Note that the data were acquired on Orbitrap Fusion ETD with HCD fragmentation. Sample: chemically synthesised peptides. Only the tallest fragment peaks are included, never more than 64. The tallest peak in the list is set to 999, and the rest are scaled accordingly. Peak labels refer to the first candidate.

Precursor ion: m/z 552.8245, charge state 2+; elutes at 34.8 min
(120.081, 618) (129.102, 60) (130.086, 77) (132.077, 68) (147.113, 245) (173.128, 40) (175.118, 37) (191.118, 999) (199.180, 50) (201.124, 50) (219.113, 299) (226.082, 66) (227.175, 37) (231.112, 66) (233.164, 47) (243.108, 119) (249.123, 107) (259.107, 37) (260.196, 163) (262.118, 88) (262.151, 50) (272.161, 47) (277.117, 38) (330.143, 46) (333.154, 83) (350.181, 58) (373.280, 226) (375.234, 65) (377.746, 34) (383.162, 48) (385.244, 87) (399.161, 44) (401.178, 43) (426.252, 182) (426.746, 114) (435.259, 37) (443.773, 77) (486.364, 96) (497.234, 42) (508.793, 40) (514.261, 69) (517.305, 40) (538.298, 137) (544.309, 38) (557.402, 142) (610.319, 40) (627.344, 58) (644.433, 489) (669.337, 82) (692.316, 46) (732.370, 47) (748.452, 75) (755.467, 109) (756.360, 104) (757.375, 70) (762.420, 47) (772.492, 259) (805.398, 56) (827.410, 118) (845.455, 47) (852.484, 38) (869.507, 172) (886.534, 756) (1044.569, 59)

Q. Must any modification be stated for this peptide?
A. No, none to report.

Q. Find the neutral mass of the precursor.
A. Applying (m/z − 1.00728) × 2 yields 1103.634 Da.

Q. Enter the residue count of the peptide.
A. Its length is 10 residues.

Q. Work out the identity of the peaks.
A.
147.113,y1 +K
260.196,y2 +I
373.280,y3 +L
486.364,y4 +I
557.402,y5 +A
644.433,y6 +S
772.492,y7 +Q
886.534,y8 +N
443.773,y8++
517.305,y9++ +F
219.113,b2 +AF
333.154,b3 +N
732.370,b7
845.455,b8 +L
129.102,y1-H2O
130.086,y1-NH3
755.467,y7-NH3
377.746,y7-H2O++
869.507,y8-NH3
435.259,y8-NH3++
508.793,y9-NH3++
191.118,a2
544.309,precursor-NH3++
199.180,int(IL-CO)
227.175,int(IL)
243.108,int(NQ)
262.118,int(FN)
272.161,int(SAI)
330.143,int(NQS)
385.244,int(SAIL)
401.178,int(NQSA)
120.081,immonium F

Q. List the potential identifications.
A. AFNQSAILIK (near certain, 99%)

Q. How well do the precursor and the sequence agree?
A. Against the calculated m/z of 552.8242, the error is +0.5 ppm.